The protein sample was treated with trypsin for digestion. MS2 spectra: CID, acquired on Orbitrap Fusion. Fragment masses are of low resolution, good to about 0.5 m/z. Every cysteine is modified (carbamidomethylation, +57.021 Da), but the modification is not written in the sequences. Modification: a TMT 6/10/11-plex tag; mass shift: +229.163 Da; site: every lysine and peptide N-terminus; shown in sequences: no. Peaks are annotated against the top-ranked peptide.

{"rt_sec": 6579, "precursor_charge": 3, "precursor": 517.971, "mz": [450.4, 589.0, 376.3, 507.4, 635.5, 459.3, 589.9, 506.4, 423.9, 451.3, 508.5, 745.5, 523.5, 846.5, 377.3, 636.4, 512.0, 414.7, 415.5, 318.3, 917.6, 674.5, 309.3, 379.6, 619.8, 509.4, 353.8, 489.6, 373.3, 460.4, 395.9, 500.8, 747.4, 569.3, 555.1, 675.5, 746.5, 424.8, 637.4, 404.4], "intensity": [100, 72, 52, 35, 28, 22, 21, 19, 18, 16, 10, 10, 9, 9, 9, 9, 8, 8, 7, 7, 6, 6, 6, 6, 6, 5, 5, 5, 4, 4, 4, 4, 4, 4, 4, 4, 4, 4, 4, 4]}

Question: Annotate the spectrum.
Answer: 376.3 [y1 +K]; 507.4 [y2 +M]; 635.5 [y3 +Q]; 318.3 [y3++]; 353.8 [y4++ +A]; 404.4 [y5++ +T]; 674.5 [b4]; 745.5 [b5 +A]; 373.3 [b5++]; 846.5 [b6 +T]; 423.9 [b6++]; 917.6 [b7 +A]; 459.3 [b7++]; 523.5 [b8++ +Q]; 589.0 [b9++ +M]; 414.7 [b6-H2O++]; 450.4 [b7-H2O++]; 512.0 [prec-H2O+++]; 377.3 [y1 isotope]; 508.5 [y2 isotope]; 636.4 [y3 isotope]; 746.5 [b5 isotope]

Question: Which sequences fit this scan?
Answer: TVLMATAQMK, probability 0.99

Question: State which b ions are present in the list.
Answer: b4, b5, b6, b7, b8 and b9.